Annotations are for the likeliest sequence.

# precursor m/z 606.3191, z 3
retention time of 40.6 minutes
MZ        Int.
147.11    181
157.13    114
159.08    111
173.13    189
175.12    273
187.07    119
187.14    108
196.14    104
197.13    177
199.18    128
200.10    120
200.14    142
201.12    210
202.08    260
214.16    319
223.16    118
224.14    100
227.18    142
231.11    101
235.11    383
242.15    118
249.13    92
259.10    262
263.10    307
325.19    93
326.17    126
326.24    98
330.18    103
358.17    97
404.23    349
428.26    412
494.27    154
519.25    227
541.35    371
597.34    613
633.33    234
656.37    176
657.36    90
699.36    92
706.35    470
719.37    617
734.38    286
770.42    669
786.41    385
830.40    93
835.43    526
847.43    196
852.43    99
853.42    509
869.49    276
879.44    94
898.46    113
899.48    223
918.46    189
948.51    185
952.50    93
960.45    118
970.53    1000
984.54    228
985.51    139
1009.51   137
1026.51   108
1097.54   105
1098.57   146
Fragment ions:
y1: 175.12
y4: 404.23
y5: 519.25
y7: 719.37
y8: 847.43
y9: 918.46
y17^2: 852.43
b2: 201.12
b7: 657.36
b9: 899.48
b10: 970.53
y8-NH3: 830.40
b4-H2O: 325.19
b12-H2O^2: 597.34
a2: 173.13
Peptide call: ISAAKADLEAQLSDASAR (confident)
Monoisotopic mass: 1815.9327 Da
Precursor error: +1.5 ppm
Intensity explained: 31%
Cleavages seen: 9 of 17
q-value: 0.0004

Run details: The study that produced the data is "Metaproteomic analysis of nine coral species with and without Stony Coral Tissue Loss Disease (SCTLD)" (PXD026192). Conditions of this sample: organism: Pseudodiploria strigosa; material: coral nubbin (tissue with skeleton). The digesting enzyme was trypsin. The instrument was Orbitrap Fusion Lumos.